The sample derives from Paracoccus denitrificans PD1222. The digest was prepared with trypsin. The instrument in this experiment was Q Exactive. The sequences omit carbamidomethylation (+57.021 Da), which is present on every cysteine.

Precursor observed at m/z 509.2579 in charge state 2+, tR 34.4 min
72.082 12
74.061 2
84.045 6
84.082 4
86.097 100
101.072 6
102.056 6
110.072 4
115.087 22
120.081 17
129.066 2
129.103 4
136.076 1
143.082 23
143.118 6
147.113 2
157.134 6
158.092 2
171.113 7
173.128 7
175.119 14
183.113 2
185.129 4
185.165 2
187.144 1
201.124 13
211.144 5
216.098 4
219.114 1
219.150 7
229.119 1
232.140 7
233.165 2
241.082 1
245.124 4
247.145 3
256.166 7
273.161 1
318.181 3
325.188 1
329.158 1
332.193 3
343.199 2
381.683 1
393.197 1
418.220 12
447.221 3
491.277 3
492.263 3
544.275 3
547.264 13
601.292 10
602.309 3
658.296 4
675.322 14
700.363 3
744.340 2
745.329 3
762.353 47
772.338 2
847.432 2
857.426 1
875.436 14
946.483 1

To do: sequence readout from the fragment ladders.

With m/z 509.2579 and charge 2+, the precursor has a neutral mass of 1016.501 Da.

Reading the y ions from the C-terminus, with water plus a proton (19.018) as the start:
y1 175.119: +156.101 = R
y2 232.140: +57.021 = G
y3 418.220: +186.080 = W
y4 547.264: +129.044 = E
y5 675.322: +128.058 = Q
y6 762.353: +87.031 = S
y7 875.436: +113.083 = L/I
y8 946.483: +71.047 = A
From: last y ion; to: whole peptide (MH+); difference: 71.03 = A

Reading the b ions from the N-terminus, with a proton (1.007) as the start:
b2 143.082: +142.075 = perhaps A + A
b3 256.166: +113.084 = L/I
b4 343.199: +87.033 = S

The matched peptide is AALSQEWGR, calculated mass 1016.504 Da. The mass differences alone cannot distinguish L from I.

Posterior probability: 0.99
Fragment annotation:
m/z 175.12: y(1)+
m/z 232.14: y(2)+
m/z 418.22: y(3)+
m/z 547.26: y(4)+
m/z 675.32: y(5)+
m/z 762.35: y(6)+
m/z 381.68: y(6)++
m/z 875.44: y(7)+
m/z 946.48: y(8)+
m/z 143.08: b(2)+
m/z 256.17: b(3)+
m/z 343.20: b(4)+
m/z 158.09: y(1)-NH3+
m/z 658.30: y(5)-NH3+
m/z 329.16: y(5)-H2O++
m/z 744.34: y(6)-H2O+
m/z 745.33: y(6)-NH3+
m/z 857.43: y(7)-H2O+
m/z 325.19: b(4)-H2O+
m/z 115.09: a(2)+
m/z 157.13: AL-CO internal
m/z 173.13: LS-CO internal
m/z 183.11: LS-H2O internal
m/z 185.13: AL internal
m/z 201.12: LS internal
m/z 216.10: SQ internal
m/z 84.05: E-H2O immonium
m/z 86.10: L/I immonium
m/z 101.07: Q immonium
m/z 102.06: E immonium